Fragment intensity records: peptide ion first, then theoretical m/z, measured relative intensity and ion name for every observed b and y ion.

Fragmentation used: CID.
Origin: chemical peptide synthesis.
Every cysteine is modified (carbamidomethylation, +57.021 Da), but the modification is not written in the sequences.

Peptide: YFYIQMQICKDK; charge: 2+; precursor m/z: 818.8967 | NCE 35
#1 mz=262.140; relInt=50; id=y2
#2 mz=311.139; relInt=230; id=b2
#3 mz=390.235; relInt=50; id=y3
#4 mz=474.202; relInt=280; id=b3
#5 mz=525.757; relInt=20; id=y8^2
#6 mz=550.265; relInt=220; id=y4
#7 mz=582.299; relInt=120; id=y9^2
#8 mz=587.286; relInt=60; id=b4
#9 mz=663.831; relInt=999; id=y10^2
#10 mz=688.331; relInt=50; id=b10^2
#11 mz=715.345; relInt=70; id=b5
#12 mz=737.365; relInt=190; id=y11^2
#13 mz=745.844; relInt=30; id=b11^2
#14 mz=791.408; relInt=190; id=y6
#15 mz=846.385; relInt=50; id=b6
#16 mz=922.448; relInt=410; id=y7
#17 mz=974.444; relInt=40; id=b7
#18 mz=1050.507; relInt=500; id=y8
#19 mz=1087.528; relInt=80; id=b8
#20 mz=1163.591; relInt=340; id=y9
#21 mz=1247.559; relInt=30; id=b9
#22 mz=1326.654; relInt=140; id=y10
#23 mz=1375.654; relInt=20; id=b10
#24 mz=1473.723; relInt=10; id=y11
#25 mz=1490.681; relInt=90; id=b11

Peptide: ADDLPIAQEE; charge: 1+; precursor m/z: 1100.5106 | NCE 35
#1 mz=405.162; relInt=20; id=y3
#2 mz=476.199; relInt=40; id=y4
#3 mz=512.235; relInt=30; id=b5
#4 mz=625.319; relInt=200; id=b6
#5 mz=686.336; relInt=999; id=y6
#6 mz=696.356; relInt=180; id=b7
#7 mz=799.420; relInt=100; id=y7
#8 mz=824.415; relInt=450; id=b8
#9 mz=914.447; relInt=10; id=y8
#10 mz=953.457; relInt=450; id=b9

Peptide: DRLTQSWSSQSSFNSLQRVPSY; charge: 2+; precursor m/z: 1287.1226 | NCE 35
#1 mz=621.336; relInt=10; id=y5
#2 mz=862.478; relInt=10; id=y7
#3 mz=887.437; relInt=20; id=b7
#4 mz=949.510; relInt=20; id=y8
#5 mz=974.469; relInt=20; id=b8
#6 mz=1055.009; relInt=80; id=b18^2
#7 mz=1061.501; relInt=10; id=b9
#8 mz=1063.553; relInt=20; id=y9
#9 mz=1104.543; relInt=30; id=b19^2
#10 mz=1189.560; relInt=20; id=b10
#11 mz=1196.586; relInt=70; id=b21^2
#12 mz=1210.621; relInt=20; id=y10
#13 mz=1229.609; relInt=999; id=y21^2
#14 mz=1297.654; relInt=20; id=y11
#15 mz=1384.686; relInt=30; id=y12
#16 mz=1599.776; relInt=20; id=y14
#17 mz=1624.735; relInt=10; id=b14
#18 mz=1686.808; relInt=30; id=y15
#19 mz=1872.887; relInt=20; id=y16
#20 mz=1959.920; relInt=20; id=y17